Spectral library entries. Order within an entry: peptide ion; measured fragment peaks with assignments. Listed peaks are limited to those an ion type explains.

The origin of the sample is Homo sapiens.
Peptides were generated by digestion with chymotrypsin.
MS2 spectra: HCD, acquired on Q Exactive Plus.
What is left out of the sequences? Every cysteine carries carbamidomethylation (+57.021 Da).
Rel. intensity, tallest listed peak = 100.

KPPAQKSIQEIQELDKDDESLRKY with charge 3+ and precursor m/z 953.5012
208.144, 6 b2-H2O
226.154, 14 b2
310.173, 3 y2
522.302, 4 b5
577.295, 17 y9++
610.849, 5 b11++
634.806, 5 y10++
666.388, 4 y5
691.347, 4 y11++
795.433, 10 y6
811.388, 4 y13-NH3++
819.896, 3 y13++
853.456, 10 b15++
876.431, 6 y14++
878.449, 8 y22+++
910.466, 11 y7
910.803, 100 y23+++
947.503, 25 precursor-H2O+++
947.830, 51 precursor-NH3+++
975.026, 8 b17++
1025.488, 9 y8
1032.531, 9 b18++
1105.056, 7 y18++
1153.591, 8 y9
1268.623, 13 y10
1317.180, 41 y22++
1381.675, 4 y11
Certainty: 99%

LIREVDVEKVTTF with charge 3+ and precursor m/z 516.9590
102.056, 7 immonium E
120.081, 100 immonium F
166.086, 66 y1
173.129, 11 VT-CO internal
183.113, 3 VT-H2O internal
199.181, 12 a2
201.123, 18 VT internal
203.103, 5 TT internal
227.176, 3 b2
240.134, 8 EK-H2O internal
258.145, 3 EK internal
267.134, 9 y2
357.213, 7 VEK internal
363.712, 6 b6++
456.283, 3 VEKV internal
458.259, 3 EKVT internal
500.246, 7 REVD internal
512.322, 7 b4
582.345, 13 b10-H2O++
591.350, 8 b10++
595.341, 5 y5
611.393, 7 b5
632.864, 5 b11-H2O++
683.382, 3 b12-H2O++
724.388, 8 y6
726.414, 44 b6
825.482, 10 b7
954.523, 22 b8
1082.609, 4 b9
Certainty: 99%

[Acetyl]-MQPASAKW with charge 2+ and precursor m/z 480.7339
101.071, 100 immonium Q
104.053, 38 immonium M
146.064, 61 a1
159.091, 23 immonium W
174.058, 56 b1
205.097, 33 y1
256.129, 19 PAS internal
287.171, 10 SAK internal
302.117, 16 b2
327.166, 25 PASA internal
330.180, 24 y6++
333.192, 29 y2
385.204, 24 y7-H2O++
404.229, 12 y3
455.262, 34 PASAK internal
491.262, 17 y4
562.300, 13 y5
641.336, 5 y6-H2O
659.352, 70 y6
770.389, 9 y7-NH3
Certainty: 99%

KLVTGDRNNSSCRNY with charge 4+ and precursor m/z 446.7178
133.043, 9 immonium C(cam)
136.076, 89 immonium Y
182.081, 18 y1
225.159, 12 b2-NH3
242.187, 11 b2
341.255, 20 b3
434.239, 8 b8-NH3++
442.750, 34 b8++
452.225, 16 y3
491.260, 18 b9-NH3++
499.772, 80 b9++
534.285, 20 b10-H2O++
534.927, 8 b14+++
543.288, 19 b10++
595.232, 9 y4-NH3
612.256, 100 y4
699.288, 62 y5
Certainty: 99%

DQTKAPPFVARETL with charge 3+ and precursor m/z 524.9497
120.081, 29 immonium F
132.102, 37 y1
195.113, 7 PP internal
200.139, 12 KA internal
212.138, 8 TK-H2O internal
215.139, 14 y2-H2O
227.066, 11 b2-NH3
230.150, 11 TK internal
244.093, 28 b2
312.159, 11 b6-H2O++
312.654, 10 b6-NH3++
321.166, 39 b6++
369.693, 14 b7++
515.289, 35 y9++
518.294, 13 y4
544.272, 32 b5
589.331, 100 y5
614.855, 8 y11++
623.314, 7 b6-H2O
641.325, 33 b6
688.399, 99 y6
835.468, 44 y7
885.446, 23 b8
932.518, 31 y8
1029.581, 10 y9
Certainty: 99%